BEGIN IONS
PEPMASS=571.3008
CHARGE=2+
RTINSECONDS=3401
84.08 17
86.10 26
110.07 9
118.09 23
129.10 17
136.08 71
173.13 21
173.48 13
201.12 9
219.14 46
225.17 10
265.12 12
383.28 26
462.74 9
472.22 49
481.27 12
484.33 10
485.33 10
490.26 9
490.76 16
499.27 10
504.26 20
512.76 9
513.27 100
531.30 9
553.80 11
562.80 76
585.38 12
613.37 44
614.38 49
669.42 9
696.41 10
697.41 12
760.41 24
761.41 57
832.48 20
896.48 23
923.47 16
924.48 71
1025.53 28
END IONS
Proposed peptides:
1) RLITEM(ox)YTV (confidence 0.99)
Mods: oxidation on M6
Chemical formula: C50H84N12O16S
Cleavages seen: 6 of 8
Protein: Sp110 nuclear body protein (SP110, Q9HB58)
Position in protein: 625-633
Organism: Homo sapiens
Order not shown by the fragments: R1-I3
Ions assigned: 118.09 = y1; 219.14 = y2; 383.28 = b3; 484.33 = b4; 613.37 = b5; 760.41 = b6; 923.47 = b7; 512.76 = b8^2; 201.12 = y2-H2O; 696.41 = b6-CH4SO; 585.38 = a5; 86.10 = Imm-L/I; 136.08 = Imm-Y

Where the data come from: Sample from Homo sapiens. Recorded for this sample: run type: fraction series; strain: SK-N-MC expressing HLA-A*02:01; material: cells; health: Ewing sarcoma; treatment: interferon gamma; dose: 100 IU/mL; time: 24 h; extract: HLA class I peptides (bb7.2 immunoprecipitation); fraction: 3. Prep note: protease digestion skipped. Which instrument and fragmentation? Orbitrap Fusion and HCD.